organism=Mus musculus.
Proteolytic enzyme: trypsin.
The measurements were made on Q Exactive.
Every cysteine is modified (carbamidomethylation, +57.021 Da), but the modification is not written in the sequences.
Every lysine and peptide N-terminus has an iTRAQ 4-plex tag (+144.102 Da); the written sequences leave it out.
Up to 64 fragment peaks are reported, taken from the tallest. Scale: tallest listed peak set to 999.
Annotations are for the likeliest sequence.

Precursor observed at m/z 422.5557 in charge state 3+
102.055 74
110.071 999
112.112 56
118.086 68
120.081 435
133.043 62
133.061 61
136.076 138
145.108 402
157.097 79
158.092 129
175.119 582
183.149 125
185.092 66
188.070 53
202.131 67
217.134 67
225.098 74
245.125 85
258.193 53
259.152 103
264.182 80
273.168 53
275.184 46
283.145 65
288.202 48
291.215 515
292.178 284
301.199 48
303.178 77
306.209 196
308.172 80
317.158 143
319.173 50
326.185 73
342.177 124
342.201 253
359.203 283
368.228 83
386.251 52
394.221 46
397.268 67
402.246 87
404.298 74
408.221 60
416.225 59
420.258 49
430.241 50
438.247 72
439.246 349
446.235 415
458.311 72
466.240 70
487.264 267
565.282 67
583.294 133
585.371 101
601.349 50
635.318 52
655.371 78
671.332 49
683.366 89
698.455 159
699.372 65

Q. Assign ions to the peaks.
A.
| m/z | ion |
|---|---|
| 110.071 | imm(H) |
| 175.119 | y1 |
| 120.081 | imm(F) |
| 446.235 | y4 |
| 145.108 | whole tag |
| 439.246 | b2 |
| 292.178 | b1 |
| 359.203 | y3 |
| 583.294 | y5 |
| 158.092 | y1-NH3 |
| 342.177 | y3-NH3 |
| 683.366 | b4 |
| 245.125 | y2-NH3 |
| 264.182 | a1 |
| 157.097 | internal SP-CO |
| 655.371 | a4 |
| 225.098 | internal HS |
| 565.282 | y5-H2O |
| 185.092 | internal SP |
| 283.145 | y5-H2O^2 |

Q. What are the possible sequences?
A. FFPFHSPSR - 99%

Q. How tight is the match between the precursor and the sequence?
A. Theoretical m/z 422.5564; mass error -1.7 ppm.